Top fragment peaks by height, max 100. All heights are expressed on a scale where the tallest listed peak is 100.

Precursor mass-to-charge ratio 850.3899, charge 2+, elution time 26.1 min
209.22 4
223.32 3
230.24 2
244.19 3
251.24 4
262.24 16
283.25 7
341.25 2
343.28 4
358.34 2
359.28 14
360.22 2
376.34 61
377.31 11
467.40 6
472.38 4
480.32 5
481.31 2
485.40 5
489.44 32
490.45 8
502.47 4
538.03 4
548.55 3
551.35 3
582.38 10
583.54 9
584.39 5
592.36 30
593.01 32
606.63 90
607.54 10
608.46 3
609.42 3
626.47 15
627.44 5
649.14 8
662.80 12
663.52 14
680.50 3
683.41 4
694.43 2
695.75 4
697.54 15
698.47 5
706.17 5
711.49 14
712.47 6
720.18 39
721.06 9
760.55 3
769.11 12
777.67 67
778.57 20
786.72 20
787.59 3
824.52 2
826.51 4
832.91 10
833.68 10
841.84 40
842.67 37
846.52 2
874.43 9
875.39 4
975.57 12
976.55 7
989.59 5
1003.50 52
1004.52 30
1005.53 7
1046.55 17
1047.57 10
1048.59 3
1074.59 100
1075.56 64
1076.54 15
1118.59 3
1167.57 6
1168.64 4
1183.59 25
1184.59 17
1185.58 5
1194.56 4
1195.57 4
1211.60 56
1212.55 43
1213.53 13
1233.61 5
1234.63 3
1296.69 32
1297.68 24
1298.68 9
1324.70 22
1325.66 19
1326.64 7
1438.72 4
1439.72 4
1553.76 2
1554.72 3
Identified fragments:
- y2 +DK, 262.24
- y3 +N, 376.34
- y4 +I, 489.44
- y5 +H, 626.47
- y6 +A, 697.54
- y7 +E, 826.51
- y8 +Y, 989.59
- y9 +E, 1118.59
- y10 +D, 1233.61
- y12^2 +FR, 769.11
- b3 +YFR, 467.40
- b4 +D, 582.38
- b5 +E, 711.49
- b6 +Y, 874.43
- b7 +E, 1003.50
- b8 +A, 1074.59
- b9 +H, 1211.60
- b9^2, 606.63
- b10 +I, 1324.70
- b10^2, 662.80
- b11 +N, 1438.72
- b11^2, 720.18
- b12 +D, 1553.76
- b12^2, 777.67
- y2-H2O, 244.19
- y3-H2O, 358.34
- y3-NH3, 359.28
- y4-NH3, 472.38
- y5-NH3, 609.42
- y6-NH3, 680.50
- b5-NH3, 694.43
- b9-NH3, 1194.56
- a2, 283.25
- a5, 683.41
- a6, 846.52
- a8, 1046.55
- a9, 1183.59
- prec-H2O^2, 841.84
- y3-NH3 M+1, 360.22
- y3 M+1, 377.31
- y4 M+1, 490.45
- y5 M+1, 627.44
- y6 M+1, 698.47
- b5 M+1, 712.47
- b6 M+1, 875.39
- b7 M+1, 1004.52
- b8 M+1, 1075.56
- b9 M+1, 1212.55
- y10 M+1, 1234.63
- b10 M+1, 1325.66
- b11 M+1, 1439.72
Suggested sequence: YFRDEYEAHINDK
Posterior probability: 99%
Lower-ranked matches: none in contention
PTMs: none
Chemical formula: C76H106N20O25
Theoretical neutral mass: 1698.7638 Da
Precursor error: +0.9 ppm
Matched intensity: 68%
Bond coverage: 11 of 12
Stretches of unproven order: F2-R3

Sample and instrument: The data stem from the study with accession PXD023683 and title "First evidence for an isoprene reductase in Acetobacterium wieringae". Recorded for this sample: organism: enrichment culture (Acetobacterium wieringae and Comamonas sp.); material: cells; medium: H2/bicarbonate minimal medium; treatment: no isoprene; time: 10 days. Proteolysis: trypsin. Setup: Orbitrap Fusion Lumos, HCD. Fragment tolerance: 0.5 m/z.